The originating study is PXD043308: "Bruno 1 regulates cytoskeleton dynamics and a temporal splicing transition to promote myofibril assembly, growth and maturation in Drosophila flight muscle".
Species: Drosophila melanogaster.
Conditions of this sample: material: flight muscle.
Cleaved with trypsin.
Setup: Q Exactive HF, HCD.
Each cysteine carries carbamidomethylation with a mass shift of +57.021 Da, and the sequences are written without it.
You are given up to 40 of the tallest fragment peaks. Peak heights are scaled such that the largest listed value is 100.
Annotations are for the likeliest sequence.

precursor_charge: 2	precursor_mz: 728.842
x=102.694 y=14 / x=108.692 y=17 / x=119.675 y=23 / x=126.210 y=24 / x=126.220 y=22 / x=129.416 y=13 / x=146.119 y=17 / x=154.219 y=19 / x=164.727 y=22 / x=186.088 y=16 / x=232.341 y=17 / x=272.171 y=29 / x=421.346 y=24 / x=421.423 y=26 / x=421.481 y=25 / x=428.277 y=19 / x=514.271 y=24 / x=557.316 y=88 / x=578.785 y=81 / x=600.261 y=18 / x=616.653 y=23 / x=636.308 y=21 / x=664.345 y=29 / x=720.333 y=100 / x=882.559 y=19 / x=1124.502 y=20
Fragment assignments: 272.17: y2, 428.28: y3, 557.32: y4, 514.27: y9^2, 578.79: y10^2, 636.31: y11^2, 186.09: b2, 600.26: b6, 720.33: precursor-NH3^2
Best candidate: NADEAVQGDERPR
Reliability: 99%
Modified residues: none | Formula: C57H93N21O24 | Backbone bonds with an ion: 7 of 12 | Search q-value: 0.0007 | Protein match: GH08043p (Dmel\CG3223, Q9VHX2) | Residues: 263-275 | Organism: Drosophila melanogaster